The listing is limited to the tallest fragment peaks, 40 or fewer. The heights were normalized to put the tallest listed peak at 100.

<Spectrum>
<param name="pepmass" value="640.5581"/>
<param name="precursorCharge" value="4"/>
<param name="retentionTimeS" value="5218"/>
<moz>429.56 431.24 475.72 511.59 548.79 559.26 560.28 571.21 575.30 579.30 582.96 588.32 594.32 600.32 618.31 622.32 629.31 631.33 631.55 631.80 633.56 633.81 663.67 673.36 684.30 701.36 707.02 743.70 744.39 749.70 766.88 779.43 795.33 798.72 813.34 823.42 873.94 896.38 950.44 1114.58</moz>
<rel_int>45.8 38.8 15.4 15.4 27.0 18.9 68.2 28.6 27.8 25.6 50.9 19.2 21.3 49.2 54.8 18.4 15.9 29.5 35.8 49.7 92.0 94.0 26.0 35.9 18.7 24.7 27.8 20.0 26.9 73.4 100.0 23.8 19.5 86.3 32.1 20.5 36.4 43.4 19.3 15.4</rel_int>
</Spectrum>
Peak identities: y12++ = 766.88 | y19+++ = 798.72 | y18+++ = 749.70 | y4+ = 560.28 | y14+++ = 582.96 | y10+++ = 429.56 | b7-H2O+ = 896.38 | y3+ = 431.24 | y14++ = 873.94 | y5+ = 673.36 | b6+ = 813.34 | b4+ = 571.21 | y6+ = 744.39 | y16+++ = 663.67 | y11++ = 701.36 | y13++ = 823.42 | b6-H2O+ = 795.33 | b5+ = 684.30 | y12+++ = 511.59
Sequence: [+27.9949]-HFEELETIMDREKEALEQQR
Chance of being right: 0.75
Neutral mass: 2558.203 Da

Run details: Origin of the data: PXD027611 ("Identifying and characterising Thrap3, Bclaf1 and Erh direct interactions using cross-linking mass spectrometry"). Sampled organism(s): Mus musculus. Proteins were proteolysed with trypsin. Instrument: Orbitrap Fusion Lumos; fragmentation: CID.